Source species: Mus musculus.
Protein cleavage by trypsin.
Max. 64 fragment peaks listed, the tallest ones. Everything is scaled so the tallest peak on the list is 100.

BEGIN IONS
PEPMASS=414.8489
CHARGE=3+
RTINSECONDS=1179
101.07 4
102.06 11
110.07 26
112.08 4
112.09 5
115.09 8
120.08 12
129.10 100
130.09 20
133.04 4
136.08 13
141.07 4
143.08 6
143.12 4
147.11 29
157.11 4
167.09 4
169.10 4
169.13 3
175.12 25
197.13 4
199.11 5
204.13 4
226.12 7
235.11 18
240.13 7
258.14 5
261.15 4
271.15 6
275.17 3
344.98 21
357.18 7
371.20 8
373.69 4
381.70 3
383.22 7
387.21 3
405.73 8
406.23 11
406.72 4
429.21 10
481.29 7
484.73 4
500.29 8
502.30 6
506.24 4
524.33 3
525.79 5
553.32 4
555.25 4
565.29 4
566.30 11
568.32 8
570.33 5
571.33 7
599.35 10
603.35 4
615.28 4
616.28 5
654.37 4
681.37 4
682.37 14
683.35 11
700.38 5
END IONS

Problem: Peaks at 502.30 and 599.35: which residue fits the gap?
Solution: The spacing of 97.05 matches proline (P), whose residue mass is 97.05.

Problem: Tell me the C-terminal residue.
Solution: Lysine, written K.

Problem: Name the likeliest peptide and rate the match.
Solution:
#1 AC[Carbamidomethyl]DC[Carbamidomethyl]HPVGAAGK, 99%

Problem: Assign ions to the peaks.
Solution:
147.11: y1
204.13: y2
275.17: y3
502.30: y6
599.35: y7
506.24: y10++
129.10: y1-H2O
130.09: y1-NH3
258.14: y3-NH3
110.07: imm(H)
133.04: imm(C(cam))

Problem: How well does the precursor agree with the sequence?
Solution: By calculation the m/z is 414.8500, which means an error of -2.6 ppm.

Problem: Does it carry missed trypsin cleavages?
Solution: There are none.

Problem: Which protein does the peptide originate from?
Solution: Netrin-1 (Ntn1, O09118), residues 403 to 414; the same sequence is also encoded elsewhere (other genes: 1).